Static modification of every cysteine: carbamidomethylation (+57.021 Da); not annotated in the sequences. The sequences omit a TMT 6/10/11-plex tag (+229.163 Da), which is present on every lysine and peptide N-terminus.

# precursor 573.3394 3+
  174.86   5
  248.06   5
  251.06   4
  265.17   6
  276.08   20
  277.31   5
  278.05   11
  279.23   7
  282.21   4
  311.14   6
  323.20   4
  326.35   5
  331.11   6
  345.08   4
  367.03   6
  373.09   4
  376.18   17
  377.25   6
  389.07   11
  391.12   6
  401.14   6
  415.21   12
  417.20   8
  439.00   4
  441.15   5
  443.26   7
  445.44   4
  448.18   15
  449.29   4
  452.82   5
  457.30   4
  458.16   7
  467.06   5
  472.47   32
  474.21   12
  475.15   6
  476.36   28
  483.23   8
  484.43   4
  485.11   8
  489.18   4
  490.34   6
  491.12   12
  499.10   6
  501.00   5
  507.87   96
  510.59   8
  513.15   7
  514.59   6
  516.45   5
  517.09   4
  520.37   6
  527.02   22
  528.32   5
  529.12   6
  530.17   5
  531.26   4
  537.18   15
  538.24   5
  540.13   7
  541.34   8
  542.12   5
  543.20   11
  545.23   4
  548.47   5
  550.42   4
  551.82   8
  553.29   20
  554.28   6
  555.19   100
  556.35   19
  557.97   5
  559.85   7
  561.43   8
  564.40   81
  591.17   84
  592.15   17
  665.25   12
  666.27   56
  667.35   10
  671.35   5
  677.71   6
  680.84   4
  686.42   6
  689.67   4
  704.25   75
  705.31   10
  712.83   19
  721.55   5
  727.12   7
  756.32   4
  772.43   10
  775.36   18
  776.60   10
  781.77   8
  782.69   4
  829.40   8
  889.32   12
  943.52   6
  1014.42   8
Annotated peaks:
276.08,y(2)
389.07,y(3)
591.17,y(5)
704.25,y(6)
775.36,y(7)
889.32,y(8)
527.02,y(9)^2
553.29,b(3)
666.27,b(4)
829.40,b(5)
943.52,b(6)
472.47,b(6)^2
1014.42,b(7)
507.87,b(7)^2
564.40,b(8)^2
665.25,b(10)^2
772.43,b(12)^2
458.16,y(4)-H2O
555.19,b(8)-H2O^2
712.83,b(11)-H2O^2
554.28,b(3)+i
592.15,y(5)+i
667.35,b(4)+i
705.31,y(6)+i
Putative peptide: PLIIYNAIDSLTR
P(correct): 99%
Mods: only the fixed ones
Mass error: -0.8 ppm
Matched intensity: 59%
Bond coverage: 9 of 12
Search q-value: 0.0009
Protein match: Guanine nucleotide-binding protein G(z) subunit alpha (GNAZ, P19086)
Location: 71-83
Taxon: Homo sapiens
Stretches of unproven order: P1-I3, D9-S10

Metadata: The sample is from Homo sapiens. Sample details: material: cells (streptavidin-enriched proximity-labeled proteins); genotype: doxycycline-inducible AT1R-APEX overexpression; extract: biotin-streptavidin enrichment; method: TMT multiplexed labeling, Orbitrap. Protease used: trypsin. The data were collected using CID fragmentation. Low-resolution MS/MS; allow 0.5 m/z on fragment masses.